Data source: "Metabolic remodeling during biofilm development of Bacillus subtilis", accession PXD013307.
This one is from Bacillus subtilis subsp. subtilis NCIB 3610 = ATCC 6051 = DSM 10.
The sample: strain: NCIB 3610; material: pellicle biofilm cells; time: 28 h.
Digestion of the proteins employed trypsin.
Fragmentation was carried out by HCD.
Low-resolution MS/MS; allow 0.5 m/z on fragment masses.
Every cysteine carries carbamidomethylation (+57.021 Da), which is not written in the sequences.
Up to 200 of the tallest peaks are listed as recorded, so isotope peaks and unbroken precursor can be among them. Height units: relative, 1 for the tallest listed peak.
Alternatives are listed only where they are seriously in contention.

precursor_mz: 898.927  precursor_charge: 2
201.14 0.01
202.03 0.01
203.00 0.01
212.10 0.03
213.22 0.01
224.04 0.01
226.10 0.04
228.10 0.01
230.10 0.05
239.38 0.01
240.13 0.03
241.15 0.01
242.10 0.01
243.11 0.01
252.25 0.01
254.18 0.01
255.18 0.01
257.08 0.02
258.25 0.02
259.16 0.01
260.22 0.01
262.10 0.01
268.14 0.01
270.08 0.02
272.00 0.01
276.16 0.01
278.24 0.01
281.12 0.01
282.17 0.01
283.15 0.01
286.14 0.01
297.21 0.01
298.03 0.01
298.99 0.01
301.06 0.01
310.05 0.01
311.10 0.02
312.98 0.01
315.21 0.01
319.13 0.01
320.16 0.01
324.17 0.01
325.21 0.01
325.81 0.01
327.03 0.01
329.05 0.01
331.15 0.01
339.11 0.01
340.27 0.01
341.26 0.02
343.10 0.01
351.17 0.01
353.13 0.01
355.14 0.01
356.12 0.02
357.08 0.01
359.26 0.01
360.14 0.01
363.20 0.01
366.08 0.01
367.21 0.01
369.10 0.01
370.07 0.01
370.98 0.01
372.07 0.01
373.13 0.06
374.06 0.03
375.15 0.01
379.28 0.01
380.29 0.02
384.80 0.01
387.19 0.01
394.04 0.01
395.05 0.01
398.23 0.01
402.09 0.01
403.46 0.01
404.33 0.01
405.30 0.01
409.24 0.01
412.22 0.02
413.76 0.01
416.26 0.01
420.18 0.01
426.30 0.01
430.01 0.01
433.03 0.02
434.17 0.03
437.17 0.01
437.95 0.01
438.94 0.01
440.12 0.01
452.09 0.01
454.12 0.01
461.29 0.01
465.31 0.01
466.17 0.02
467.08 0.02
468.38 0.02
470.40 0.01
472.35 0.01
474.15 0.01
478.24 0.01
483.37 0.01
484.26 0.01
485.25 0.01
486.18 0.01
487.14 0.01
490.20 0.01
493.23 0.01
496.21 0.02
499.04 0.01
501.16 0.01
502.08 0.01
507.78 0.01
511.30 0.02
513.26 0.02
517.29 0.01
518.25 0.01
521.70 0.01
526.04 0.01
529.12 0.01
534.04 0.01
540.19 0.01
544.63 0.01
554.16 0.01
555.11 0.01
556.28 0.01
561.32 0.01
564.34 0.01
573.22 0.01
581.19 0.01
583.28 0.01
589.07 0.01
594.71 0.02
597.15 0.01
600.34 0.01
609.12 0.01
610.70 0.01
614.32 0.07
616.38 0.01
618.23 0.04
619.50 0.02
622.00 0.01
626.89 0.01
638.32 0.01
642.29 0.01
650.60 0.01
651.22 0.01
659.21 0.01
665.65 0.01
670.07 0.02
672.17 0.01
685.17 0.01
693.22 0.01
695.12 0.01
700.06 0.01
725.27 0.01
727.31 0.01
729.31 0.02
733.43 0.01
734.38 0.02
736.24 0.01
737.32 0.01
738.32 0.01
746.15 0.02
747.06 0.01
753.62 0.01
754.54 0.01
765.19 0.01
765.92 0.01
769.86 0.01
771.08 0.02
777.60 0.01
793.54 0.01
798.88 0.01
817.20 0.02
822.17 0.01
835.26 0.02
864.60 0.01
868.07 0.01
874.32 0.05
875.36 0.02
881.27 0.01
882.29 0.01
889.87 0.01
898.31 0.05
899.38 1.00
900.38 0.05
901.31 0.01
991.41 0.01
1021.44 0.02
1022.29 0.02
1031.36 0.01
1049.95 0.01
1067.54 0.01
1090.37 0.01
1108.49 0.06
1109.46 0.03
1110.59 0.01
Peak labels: a3 at 202.03, b3-H2O at 212.10, b3 at 230.10, y2 at 276.16, b4 at 343.10, y3 at 373.13, y6 at 618.23, y8 at 817.20, y9 at 874.32, y9 M+1 at 875.36, parent-H2O²⁺ at 889.87, y10 at 1021.44, y11 at 1108.49, y11 M+1 at 1109.46
Match: AASLSVCSFGAQGGMPTR
Confidence: high
Molecular formula: C74H121N23O25S2
Monoisotopic mass: 1795.8345 Da
Protein match: Ribokinase (rbsK, P36945)
Location: 268-285
Protein's organism: Bacillus subtilis
Observed mass: 1795.839 Da
Residues whose order the peaks leave open: A1-S3, S5-C7, A11-Q12, G13-M15, T17-R18